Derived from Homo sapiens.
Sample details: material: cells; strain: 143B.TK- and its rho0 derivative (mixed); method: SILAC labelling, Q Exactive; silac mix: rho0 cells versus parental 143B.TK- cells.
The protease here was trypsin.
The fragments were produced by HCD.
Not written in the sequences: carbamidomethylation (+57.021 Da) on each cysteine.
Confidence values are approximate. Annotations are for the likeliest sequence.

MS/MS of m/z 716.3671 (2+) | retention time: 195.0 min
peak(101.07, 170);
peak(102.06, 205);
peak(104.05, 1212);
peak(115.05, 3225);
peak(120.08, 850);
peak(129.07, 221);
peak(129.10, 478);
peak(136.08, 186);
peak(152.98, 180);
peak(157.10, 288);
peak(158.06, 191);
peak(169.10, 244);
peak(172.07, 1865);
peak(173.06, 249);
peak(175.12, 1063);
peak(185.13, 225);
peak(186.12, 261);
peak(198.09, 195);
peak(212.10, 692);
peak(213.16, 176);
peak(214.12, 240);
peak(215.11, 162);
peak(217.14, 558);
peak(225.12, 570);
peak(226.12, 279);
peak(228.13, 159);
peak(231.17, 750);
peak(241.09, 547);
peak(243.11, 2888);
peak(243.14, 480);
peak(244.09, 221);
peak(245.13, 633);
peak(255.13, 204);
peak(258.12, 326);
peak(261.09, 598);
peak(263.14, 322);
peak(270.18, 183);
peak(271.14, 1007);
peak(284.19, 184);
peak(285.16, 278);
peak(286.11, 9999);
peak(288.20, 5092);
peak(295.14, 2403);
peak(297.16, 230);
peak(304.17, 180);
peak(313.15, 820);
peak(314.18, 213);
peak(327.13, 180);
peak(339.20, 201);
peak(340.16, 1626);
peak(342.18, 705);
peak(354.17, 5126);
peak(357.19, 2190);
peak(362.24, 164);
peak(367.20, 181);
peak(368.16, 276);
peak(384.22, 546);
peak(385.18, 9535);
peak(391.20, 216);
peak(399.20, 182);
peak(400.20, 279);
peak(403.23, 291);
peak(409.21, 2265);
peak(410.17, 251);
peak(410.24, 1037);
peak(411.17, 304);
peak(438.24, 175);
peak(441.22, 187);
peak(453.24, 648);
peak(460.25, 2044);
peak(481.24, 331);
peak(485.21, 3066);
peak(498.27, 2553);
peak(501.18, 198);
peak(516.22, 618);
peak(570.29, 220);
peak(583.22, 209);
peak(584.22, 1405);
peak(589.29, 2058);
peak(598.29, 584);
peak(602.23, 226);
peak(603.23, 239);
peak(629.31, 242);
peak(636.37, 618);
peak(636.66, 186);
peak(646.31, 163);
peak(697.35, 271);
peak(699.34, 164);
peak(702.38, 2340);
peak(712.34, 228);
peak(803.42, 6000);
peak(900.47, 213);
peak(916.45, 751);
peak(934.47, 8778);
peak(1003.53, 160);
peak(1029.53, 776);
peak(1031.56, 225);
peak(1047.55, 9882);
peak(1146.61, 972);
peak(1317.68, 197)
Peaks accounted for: 175.12 -> y1 +R, 288.20 -> y2 +I, 403.23 -> y3 +D, 460.25 -> y4 +G, 589.29 -> y5 +E, 702.38 -> y6 +L, 803.42 -> y7 +T, 934.47 -> y8 +M, 1047.55 -> y9 +L, 1146.61 -> y10 +V, 1317.68 -> y12 +GN, 115.05 -> b1 +[+43.0058]-A, 172.07 -> b2 +G, 286.11 -> b3 +N, 385.18 -> b4 +V, 498.27 -> b5 +L, 629.31 -> b6 +M, 916.45 -> y8-H2O, 1029.53 -> y9-H2O, 368.16 -> b4-NH3, 481.24 -> b5-NH3, 712.34 -> b7-H2O, 258.12 -> a3, 357.19 -> a4, 173.06 -> internal-GD, 186.12 -> internal-NV-CO, 213.16 -> internal-VL, 214.12 -> internal-NV, 217.14 -> internal-LM-CO, 245.13 -> internal-LM, 271.14 -> internal-GNV, 384.22 -> internal-GNVL, 102.06 -> imm E, 104.05 -> imm M
Match: [+43.0058]-AGNVLMTLEGDIR
Chance of being right: 99%
Mods: carbamylation on the N-terminus
Formula: C59H102N18O21S
Monoisotopic mass: 1430.7188 Da
Source protein: Serine/threonine-protein kinase 10 (STK10, O94804)
Position in protein: 160-172
Observed mass: 1430.720 Da